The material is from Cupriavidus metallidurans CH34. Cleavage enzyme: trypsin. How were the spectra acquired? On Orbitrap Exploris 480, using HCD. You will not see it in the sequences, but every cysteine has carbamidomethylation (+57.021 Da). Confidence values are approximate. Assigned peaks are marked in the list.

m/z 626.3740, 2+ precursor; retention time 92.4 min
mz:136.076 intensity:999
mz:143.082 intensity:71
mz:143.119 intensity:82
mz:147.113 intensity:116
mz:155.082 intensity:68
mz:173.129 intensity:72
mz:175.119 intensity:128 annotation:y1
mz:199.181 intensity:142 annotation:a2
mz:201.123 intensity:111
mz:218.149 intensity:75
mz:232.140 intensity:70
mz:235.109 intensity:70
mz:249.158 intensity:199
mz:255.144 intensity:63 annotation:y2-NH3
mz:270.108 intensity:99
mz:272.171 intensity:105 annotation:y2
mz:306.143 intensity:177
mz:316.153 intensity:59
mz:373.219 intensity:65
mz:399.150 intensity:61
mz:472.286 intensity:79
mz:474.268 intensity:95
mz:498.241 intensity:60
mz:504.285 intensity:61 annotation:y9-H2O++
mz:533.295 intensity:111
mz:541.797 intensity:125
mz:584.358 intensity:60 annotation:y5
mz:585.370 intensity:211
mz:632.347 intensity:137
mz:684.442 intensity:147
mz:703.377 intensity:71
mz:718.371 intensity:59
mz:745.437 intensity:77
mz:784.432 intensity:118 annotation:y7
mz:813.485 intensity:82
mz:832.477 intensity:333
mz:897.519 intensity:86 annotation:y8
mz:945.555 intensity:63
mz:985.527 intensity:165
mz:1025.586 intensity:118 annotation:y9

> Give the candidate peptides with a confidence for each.
LIQLEAAQLPR (high, 99%)

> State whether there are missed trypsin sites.
Count: 0.

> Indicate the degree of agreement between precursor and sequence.
That is an error of -1.0 ppm, since the calculated m/z is 626.3746.

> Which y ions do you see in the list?
y1, y2, y5, y7, y8 and y9.